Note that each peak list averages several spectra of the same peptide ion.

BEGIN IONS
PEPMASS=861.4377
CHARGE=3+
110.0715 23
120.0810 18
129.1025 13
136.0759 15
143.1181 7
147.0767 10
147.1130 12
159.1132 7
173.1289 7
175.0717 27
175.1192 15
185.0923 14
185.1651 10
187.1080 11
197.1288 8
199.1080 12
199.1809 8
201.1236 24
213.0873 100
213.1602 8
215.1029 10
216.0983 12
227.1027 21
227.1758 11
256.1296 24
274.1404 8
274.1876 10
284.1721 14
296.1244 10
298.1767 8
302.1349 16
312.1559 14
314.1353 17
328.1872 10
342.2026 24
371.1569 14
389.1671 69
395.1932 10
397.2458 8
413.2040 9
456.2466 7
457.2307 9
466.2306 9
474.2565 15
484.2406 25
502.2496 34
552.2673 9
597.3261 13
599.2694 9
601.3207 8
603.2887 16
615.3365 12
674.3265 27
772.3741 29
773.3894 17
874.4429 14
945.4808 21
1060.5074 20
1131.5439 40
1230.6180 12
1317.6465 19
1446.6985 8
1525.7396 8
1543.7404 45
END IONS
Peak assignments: 147.1130: y(1) +K, 284.1721: y(2) +H, 603.2887: y(4) +TW[Dioxidation], 674.3265: y(5) +A, 773.3894: y(6) +V, 874.4429: y(7) +T, 945.4808: y(8) +A, 1060.5074: y(9) +D, 1131.5439: y(10) +A, 1230.6180: y(11) +V, 1317.6465: y(12) +S, 1446.6985: y(13) +E, 1543.7404: y(14) +P, 772.3741: y(14)++, 175.0717: b(2) +SS, 274.1404: b(3) +V, 389.1671: b(4) +D, 502.2496: b(5) +I, 615.3365: b(6) +L, 129.1025: y(1)-H2O, 1525.7396: y(14)-H2O, 256.1296: b(3)-H2O, 371.1569: b(4)-H2O, 484.2406: b(5)-H2O, 597.3261: b(6)-H2O, 147.0767: a(2), 474.2565: a(5), 159.1132: internal-SV-CO, 173.1289: internal-TV-CO, 185.0923: internal-PD-CO, 185.1651: internal-LV-CO, 187.1080: internal-SV, 197.1288: internal-VP, 199.1080: internal-PE-CO, 199.1809: internal-IL-CO, 201.1236: internal-TV, 213.0873: internal-PD, 213.1602: internal-LV, 215.1029: internal-VD, 227.1027: internal-PE, 227.1758: internal-IL, 296.1244: internal-PES-H2O, 302.1349: internal-SVD, 312.1559: internal-VPD, 314.1353: internal-PES, 328.1872: internal-VDI, 342.2026: internal-DIL, 413.2040: internal-PESV, 552.2673: internal-PDLPE, 599.2694: internal-PESVAD, 110.0715: imm. H
Leading candidate: SSVDILVPDLPESVADATVATW[Dioxidation]HK [0.99]
Theoretical neutral mass: 2581.2912 Da
Bond coverage: 18 of 23
Protein match: Dihydrolipoyllysine-residue succinyltransferase component of 2-oxoglutarate dehydrogenase complex (sucB, P0AFG6)
Position in protein: 2-25
Protein's organism: Escherichia coli

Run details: In terms of species, the sample is from Escherichia coli. The method of fragmentation was HCD.